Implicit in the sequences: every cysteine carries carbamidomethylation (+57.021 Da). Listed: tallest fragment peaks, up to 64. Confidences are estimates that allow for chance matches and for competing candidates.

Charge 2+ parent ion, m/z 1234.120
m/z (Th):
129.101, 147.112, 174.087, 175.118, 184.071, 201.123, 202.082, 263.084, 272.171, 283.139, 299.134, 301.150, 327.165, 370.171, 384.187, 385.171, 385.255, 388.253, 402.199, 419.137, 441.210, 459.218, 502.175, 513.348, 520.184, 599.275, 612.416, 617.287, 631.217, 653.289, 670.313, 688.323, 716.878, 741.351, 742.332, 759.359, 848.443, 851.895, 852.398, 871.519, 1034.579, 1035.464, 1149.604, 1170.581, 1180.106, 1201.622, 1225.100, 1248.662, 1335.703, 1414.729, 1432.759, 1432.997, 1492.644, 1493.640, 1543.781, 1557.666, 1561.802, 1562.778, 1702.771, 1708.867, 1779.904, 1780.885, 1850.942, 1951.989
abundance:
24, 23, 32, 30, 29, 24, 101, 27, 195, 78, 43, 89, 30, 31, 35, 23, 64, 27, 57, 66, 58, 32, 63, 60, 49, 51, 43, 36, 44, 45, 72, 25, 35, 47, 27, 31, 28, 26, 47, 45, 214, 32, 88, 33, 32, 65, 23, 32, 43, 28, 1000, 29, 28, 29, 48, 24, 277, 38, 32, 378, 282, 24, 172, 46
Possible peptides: {"NSVTGGTAAFEPSVDYCVVKIPR": 0.99}
Modifications: only the fixed ones | Theoretical neutral mass: 2466.2213 Da | Intensity explained: 81% | Cleavages seen: 20 of 22 | Protein: Multifunctional protein CAD (CAD, P27708) | Residues: 720-742
Explained peaks: 175.118: y1 | 272.171: y2 | 385.255: y3 | 513.348: y4 | 612.416: y5 | 871.519: y7 | 1034.579: y8 | 1149.604: y9 | 1248.662: y10 | 1335.703: y11 | 1432.759: y12 | 716.878: y12²⁺ | 1561.802: y13 | 1708.867: y14 | 1779.904: y15 | 1850.942: y16 | 1951.989: y17 | 202.082: b2 | 301.150: b3 | 402.199: b4 | 459.218: b5 | 617.287: b7 | 688.323: b8 | 759.359: b9 | 1035.464: b11 | 1543.781: y13-H2O | 184.071: b2-H2O | 283.139: b3-H2O | 384.187: b4-H2O | 385.171: b4-NH3 | 441.210: b5-H2O | 599.275: b7-H2O | 670.313: b8-H2O | 741.351: b9-H2O | 742.332: b9-NH3 | 174.087: a2 | 1225.100: p-H2O²⁺ | 201.123: internal-VT

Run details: Sample organism: Homo sapiens. Experimental condition: clinical group: histologically normal; time: fetal; material: testis; extract: basic reversed-phase peptide fractionation; method: basic reversed-phase fractionation, LTQ Orbitrap Elite; fraction: 11. Proteins were proteolysed with trypsin. Fragmented by HCD.